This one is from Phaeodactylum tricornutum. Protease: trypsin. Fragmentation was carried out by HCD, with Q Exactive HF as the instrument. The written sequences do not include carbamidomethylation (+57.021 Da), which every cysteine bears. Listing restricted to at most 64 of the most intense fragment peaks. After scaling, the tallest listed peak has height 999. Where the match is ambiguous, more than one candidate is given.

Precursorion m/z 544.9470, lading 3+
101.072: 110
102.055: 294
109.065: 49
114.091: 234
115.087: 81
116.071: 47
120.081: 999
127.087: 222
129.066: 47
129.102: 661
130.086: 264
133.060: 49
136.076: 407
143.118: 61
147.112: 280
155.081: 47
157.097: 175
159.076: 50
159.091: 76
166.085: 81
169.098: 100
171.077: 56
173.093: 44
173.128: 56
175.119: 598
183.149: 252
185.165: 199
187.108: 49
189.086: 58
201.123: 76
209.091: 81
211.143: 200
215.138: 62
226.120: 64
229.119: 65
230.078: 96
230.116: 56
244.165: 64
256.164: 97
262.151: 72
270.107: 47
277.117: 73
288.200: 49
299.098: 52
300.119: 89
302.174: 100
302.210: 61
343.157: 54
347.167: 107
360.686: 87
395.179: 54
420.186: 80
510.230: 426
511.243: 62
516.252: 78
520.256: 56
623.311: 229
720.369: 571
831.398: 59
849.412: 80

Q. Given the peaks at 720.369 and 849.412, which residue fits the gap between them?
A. The step is 129.043; glutamate (E) has residue mass 129.043 and matches it.

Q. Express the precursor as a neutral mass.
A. Multiplying (m/z − 1.00728) by 3 gives a neutral mass of 1631.819 Da.

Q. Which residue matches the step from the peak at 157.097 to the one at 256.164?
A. The gap amounts to 99.067; the matching residue is valine (V) at residue mass 99.068.

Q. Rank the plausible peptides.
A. GVVLNDSVEPLYGDR
Est. probability: 99%

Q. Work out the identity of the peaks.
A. a2+ 129.102 | y1+ 175.119 | y6+ 720.369 | y4+ 510.230 | Imm-Y 136.076 | Imm-E 102.055 | y5+ 623.311 | b2+ 157.097 | y3+ 347.167 | b3+ 256.164 | y6++ 360.686 | y7+ 849.412 | y7-H2O+ 831.398